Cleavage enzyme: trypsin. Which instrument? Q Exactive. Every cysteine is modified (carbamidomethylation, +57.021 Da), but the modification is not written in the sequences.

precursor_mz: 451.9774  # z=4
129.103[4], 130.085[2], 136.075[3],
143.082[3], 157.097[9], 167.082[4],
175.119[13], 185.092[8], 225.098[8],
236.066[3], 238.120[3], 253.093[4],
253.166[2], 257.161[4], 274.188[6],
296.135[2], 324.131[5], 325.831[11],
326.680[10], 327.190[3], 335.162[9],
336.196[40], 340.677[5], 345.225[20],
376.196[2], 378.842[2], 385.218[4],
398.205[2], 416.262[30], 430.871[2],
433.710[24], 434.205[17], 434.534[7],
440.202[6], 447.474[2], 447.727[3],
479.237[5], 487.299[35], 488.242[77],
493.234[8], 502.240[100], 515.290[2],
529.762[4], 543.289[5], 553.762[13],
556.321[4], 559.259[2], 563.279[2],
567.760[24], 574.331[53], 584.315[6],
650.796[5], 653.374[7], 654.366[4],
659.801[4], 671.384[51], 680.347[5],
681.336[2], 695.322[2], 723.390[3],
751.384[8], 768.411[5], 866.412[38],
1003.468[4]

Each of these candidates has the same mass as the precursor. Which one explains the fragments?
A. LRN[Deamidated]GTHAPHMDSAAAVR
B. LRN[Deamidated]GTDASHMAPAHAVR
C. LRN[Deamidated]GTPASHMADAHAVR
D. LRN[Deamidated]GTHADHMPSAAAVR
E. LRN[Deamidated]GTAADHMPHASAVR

It is D, LRN[Deamidated]GTHADHMPSAAAVR. b and y ion matches: 18 for A, 5 for B, 5 for C, 25 for D and 5 for E.

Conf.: firm
Annotated peaks: 502.240 is b9++, 574.331 is y6, 671.384 is y7, 336.196 is y7++, 866.412 is b8, 487.299 is y5, 416.262 is y4, 567.760 is b10++, 433.710 is b8++, 345.225 is y3, 434.205 is b8++ isotope, 175.119 is y1, 157.097 is internal PS-CO, 335.162 is b9+++, 751.384 is b7, 185.092 is internal PS, 225.098 is internal DH-CO, 493.234 is b9-H2O++, 653.374 is y7-H2O, 274.188 is y2, 440.202 is b12+++, 324.131 is internal HAD, 650.796 is b12-H2O++, 340.677 is b6++, 680.347 is b6, 543.289 is b5, 167.082 is internal PS-H2O, 659.801 is b12++, 385.218 is b3, 253.093 is internal DH, 556.321 is y6-H2O, 257.161 is y2-NH3, 654.366 is y7-H2O isotope, 1003.468 is b9, 447.727 is parent-H2O++++ isotope, 723.390 is a7, 327.190 is y7-H2O++, 143.082 is internal AA, 447.474 is parent-H2O++++, 398.205 is internal PSAAA, 253.166 is b2-NH3, 378.842 is b10+++, 296.135 is internal GTH, 695.322 is b13++, 376.196 is b7++, 563.279 is y11++, 515.290 is a5